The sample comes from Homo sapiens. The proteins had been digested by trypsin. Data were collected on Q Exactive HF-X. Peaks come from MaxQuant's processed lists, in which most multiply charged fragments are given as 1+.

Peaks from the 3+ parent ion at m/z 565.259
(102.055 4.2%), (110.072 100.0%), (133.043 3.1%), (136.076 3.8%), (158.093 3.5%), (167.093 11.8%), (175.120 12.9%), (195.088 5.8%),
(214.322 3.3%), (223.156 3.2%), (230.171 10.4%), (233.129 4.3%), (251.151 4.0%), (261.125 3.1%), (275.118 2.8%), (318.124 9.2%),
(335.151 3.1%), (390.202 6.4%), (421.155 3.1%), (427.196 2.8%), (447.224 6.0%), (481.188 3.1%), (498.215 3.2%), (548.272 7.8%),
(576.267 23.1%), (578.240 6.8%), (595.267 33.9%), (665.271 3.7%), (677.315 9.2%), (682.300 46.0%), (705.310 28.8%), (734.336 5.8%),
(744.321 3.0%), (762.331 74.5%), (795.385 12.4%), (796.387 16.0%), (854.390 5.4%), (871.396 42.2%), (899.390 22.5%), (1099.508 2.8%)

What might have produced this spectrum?
[+229.1629]-C[+57.0215]GEEGHLSPYC[+57.0215]R (prob. 99%)

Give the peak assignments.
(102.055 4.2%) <imm. E>, (110.072 100.0%) <imm. H>, (133.043 3.1%) <imm. C(cam)>, (136.076 3.8%) <imm. Y>, (158.093 3.5%) <y1-NH3>, (167.093 11.8%) <GH-CO internal>, (175.120 12.9%) <y1>, (195.088 5.8%) <GH internal>,
(214.322 3.3%) <unassigned>, (223.156 3.2%) <HL-CO internal>, (230.171 10.4%) <cleaved tag>, (233.129 4.3%) <PY-CO internal>, (251.151 4.0%) <HL internal>, (261.125 3.1%) <PY internal>, (275.118 2.8%) <unassigned>, (318.124 9.2%) <y2-NH3>,
(335.151 3.1%) <y2>, (390.202 6.4%) <b1>, (421.155 3.1%) <PYC[+57.0215] internal>, (427.196 2.8%) <unassigned>, (447.224 6.0%) <b2>, (481.188 3.1%) <y3-NH3>, (498.215 3.2%) <y3>, (548.272 7.8%) <a3>,
(576.267 23.1%) <b3>, (578.240 6.8%) <y4-NH3>, (595.267 33.9%) <y4>, (665.271 3.7%) <y5-NH3>, (677.315 9.2%) <a4>, (682.300 46.0%) <y5>, (705.310 28.8%) <b4>, (734.336 5.8%) <a5>,
(744.321 3.0%) <b5-H2O>, (762.331 74.5%) <b5>, (795.385 12.4%) <y6>, (796.387 16.0%) <unassigned>, (854.390 5.4%) <unassigned>, (871.396 42.2%) <a6>, (899.390 22.5%) <b6>, (1099.508 2.8%) <b8>

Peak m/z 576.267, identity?
The identity of the m/z 576.267 peak is b3: the first 3 residues (CGE), charge 1+.